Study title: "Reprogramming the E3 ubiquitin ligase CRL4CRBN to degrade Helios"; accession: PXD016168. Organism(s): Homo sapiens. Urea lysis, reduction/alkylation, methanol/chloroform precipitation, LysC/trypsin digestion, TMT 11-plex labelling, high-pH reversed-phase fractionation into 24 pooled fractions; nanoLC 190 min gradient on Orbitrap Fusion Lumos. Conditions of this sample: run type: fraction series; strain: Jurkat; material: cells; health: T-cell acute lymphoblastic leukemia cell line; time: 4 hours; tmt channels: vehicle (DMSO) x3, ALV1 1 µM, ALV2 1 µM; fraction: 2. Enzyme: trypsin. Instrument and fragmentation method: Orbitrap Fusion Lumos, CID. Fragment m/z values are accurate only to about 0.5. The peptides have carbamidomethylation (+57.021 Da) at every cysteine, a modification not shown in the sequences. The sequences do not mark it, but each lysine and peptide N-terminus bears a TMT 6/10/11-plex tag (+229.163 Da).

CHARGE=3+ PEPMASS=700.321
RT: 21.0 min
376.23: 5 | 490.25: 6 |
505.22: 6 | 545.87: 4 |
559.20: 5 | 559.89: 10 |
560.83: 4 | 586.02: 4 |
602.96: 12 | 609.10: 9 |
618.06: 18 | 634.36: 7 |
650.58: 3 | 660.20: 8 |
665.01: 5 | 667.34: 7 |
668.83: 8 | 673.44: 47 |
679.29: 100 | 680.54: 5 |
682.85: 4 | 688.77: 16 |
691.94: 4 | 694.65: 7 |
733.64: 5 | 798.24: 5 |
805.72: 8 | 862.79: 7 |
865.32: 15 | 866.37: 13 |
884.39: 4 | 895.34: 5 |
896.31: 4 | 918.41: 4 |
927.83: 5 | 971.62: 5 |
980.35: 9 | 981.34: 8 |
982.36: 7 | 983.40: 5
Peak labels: 376.23 y_1; 505.22 y_2; 634.36 y_3; 895.34 y_5; 618.06 y_8^2; 490.25 b_2; 865.32 b_5; 980.35 b_6; 602.96 b_8^2; 660.20 b_9^2; 609.10 y_8-NH3^2 or y_8-H2O^2
Best candidate: MEPYDDHSNM[+15.9949]EEK
How sure: 99%
Monoisotopic mass: 2097.9389 Da; Share of listed intensity explained: 24%; Protein: HAUS augmin-like complex subunit 6 (HAUS6, Q7Z4H7); Species: Homo sapiens; Order taken from the database: M1-E2, P3-D5, H7-S8